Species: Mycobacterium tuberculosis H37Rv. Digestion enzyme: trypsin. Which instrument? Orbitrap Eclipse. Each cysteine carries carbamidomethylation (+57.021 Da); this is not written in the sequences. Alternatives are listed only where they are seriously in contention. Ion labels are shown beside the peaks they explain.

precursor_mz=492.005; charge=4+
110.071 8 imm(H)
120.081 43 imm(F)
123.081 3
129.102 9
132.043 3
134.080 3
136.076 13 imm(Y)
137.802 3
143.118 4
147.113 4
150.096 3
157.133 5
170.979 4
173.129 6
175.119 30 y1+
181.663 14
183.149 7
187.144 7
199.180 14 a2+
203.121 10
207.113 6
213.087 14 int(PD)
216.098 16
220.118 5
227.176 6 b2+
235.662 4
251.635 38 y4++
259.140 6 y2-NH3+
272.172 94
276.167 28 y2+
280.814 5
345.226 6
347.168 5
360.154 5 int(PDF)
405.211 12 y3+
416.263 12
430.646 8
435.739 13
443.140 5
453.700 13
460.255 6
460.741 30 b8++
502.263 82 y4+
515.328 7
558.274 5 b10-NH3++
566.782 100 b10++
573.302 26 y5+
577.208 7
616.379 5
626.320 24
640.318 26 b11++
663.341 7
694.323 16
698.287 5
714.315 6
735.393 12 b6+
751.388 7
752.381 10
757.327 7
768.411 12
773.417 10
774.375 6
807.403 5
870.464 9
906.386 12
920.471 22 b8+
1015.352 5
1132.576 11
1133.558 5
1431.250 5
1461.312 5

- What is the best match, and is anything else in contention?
  LLAHYHANPDFIAPETR (prob. 0.99)

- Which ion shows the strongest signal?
  mz=566.782; ion=b10++; description=the first 10 residues (LLAHYHANPD), charge 2+